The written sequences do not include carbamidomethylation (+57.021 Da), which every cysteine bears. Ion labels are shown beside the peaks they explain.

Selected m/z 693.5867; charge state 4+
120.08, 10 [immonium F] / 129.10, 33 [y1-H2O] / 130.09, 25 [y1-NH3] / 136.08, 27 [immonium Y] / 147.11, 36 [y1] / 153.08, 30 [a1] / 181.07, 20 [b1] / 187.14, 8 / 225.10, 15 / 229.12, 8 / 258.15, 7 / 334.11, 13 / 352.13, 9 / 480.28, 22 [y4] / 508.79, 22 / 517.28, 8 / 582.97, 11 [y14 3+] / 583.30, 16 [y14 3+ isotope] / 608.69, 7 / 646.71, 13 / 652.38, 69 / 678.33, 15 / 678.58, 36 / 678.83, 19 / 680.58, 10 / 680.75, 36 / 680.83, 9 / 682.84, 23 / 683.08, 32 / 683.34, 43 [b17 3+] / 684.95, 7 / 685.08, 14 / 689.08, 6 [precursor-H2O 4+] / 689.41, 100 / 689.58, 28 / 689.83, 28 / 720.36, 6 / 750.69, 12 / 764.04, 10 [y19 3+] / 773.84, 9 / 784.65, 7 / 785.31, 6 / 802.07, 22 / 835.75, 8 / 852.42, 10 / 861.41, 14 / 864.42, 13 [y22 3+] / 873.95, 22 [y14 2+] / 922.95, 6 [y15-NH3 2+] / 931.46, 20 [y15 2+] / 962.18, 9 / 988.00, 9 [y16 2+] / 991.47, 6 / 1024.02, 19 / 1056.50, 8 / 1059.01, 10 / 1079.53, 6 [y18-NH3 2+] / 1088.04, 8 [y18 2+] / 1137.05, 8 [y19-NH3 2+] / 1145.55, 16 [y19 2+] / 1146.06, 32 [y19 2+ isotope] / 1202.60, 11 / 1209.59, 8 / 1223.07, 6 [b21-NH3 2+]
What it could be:
1. [+43.0058]-HSTLDEALDSFFSRERLEDLGYK | speculative
Observed mass: 2770.318 Da

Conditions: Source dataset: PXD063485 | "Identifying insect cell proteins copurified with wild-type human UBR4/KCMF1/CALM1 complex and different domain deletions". Taxonomy: Trichoplusia ni. enzyme=trypsin. Acquired on Orbitrap Exploris 480 with HCD.